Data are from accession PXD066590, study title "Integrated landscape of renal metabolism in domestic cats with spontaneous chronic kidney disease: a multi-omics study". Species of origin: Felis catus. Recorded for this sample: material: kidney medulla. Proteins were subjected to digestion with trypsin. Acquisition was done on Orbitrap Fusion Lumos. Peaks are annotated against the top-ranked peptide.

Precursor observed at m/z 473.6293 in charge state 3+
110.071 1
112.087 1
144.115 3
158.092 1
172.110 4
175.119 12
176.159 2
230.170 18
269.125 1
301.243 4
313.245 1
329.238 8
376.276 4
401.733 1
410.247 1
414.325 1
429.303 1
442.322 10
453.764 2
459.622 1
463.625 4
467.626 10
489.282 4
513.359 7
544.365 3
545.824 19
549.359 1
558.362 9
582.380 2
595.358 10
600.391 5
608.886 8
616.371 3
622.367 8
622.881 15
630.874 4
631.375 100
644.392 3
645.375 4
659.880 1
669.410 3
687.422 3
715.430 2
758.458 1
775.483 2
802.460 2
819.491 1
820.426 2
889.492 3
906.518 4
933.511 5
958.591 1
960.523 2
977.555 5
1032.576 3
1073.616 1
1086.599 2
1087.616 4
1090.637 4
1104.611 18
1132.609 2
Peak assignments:
112.087 immonium R-NH3
158.092 y1-NH3+
175.119 y1+
230.170 tag ion
301.243 a1+
329.238 b1+
401.733 y5-NH3++
410.247 y5++
414.325 a2+
442.322 b2+
453.764 y6++
467.626 p-H2O+++
489.282 y7++
513.359 b3+
545.824 y8++
549.359 b7-H2O++
558.362 b7++
582.380 b4-H2O+
600.391 b4+
622.881 b8++
644.392 y3-NH3+
645.375 int. SAK[+229.1629]E
669.410 b5-H2O+
687.422 b5+
715.430 y4-NH3+
758.458 b6+
802.460 y5-NH3+
819.491 y5+
889.492 y6-NH3+
906.518 y6+
960.523 y7-NH3+
977.555 y7+
1073.616 y8-NH3+
1090.637 y8+
Best candidate: [+229.1629]-VLASSAK[+229.1629]ER
Match probability: 0.99
PTMs: a TMT 6/10/11-plex tag on the N-terminus and a TMT 6/10/11-plex tag on K7
Chemical formula: C56[13C]8H113N15[15N]2O18
Monoisotopic mass: 1417.8659 Da
Precursor error: +0.1 ppm
Share of listed intensity explained: 46%
Source protein: Albumin (ALB, P49064)
Protein's organism: Felis catus
Stretches of unproven order: none